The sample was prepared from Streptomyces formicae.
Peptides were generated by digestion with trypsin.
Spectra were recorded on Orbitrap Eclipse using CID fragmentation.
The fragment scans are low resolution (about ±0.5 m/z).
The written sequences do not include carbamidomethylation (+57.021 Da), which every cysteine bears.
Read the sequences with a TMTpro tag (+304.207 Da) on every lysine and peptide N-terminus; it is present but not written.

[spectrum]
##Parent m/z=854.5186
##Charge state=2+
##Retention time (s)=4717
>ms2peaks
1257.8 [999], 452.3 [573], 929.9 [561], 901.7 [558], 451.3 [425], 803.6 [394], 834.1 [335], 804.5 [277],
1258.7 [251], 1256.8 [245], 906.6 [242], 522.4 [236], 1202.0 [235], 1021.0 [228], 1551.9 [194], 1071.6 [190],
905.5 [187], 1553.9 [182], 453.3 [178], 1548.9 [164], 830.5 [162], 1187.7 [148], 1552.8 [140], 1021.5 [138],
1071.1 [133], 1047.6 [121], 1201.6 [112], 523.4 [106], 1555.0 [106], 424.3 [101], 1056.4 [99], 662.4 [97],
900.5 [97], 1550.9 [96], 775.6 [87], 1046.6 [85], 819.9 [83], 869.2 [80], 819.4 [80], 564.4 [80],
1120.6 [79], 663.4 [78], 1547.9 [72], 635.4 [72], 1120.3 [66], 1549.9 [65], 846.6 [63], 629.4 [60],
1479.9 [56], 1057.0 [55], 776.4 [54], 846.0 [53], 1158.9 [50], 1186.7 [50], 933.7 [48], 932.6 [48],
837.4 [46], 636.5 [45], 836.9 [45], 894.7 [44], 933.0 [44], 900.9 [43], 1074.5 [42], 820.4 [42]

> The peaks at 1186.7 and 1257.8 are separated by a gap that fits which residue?
The gap comes to 71.1. The residue that fits is alanine (A), residue mass 71.0.

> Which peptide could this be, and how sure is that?
1) FPINEPAIAK - 99%

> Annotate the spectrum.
[(424.3, "a1"), (451.3, "y1"), (452.3, "b1"), (453.3, "b1 isotope"), (522.4, "y2"), (523.4, "y2 isotope"), (635.4, "y3"), (662.4, "b3"), (803.6, "y5"), (905.5, "b5"), (932.6, "y6"), (1046.6, "y7"), (1186.7, "b8"), (1256.8, "y9"), (1257.8, "b9"), (1258.7, "b9 isotope")]

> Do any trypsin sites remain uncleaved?
No site was missed.

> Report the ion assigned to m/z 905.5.
What appears at m/z 905.5 is b5, namely the first 5 residues (FPINE), charge 1+.

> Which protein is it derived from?
4-hydroxyphenylpyruvate dioxygenase (KY5_3070c, A0A291Q949), residues 245 to 254 (shared; other genes: 1).

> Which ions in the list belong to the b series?
b1, b3, b5, b8 and b9.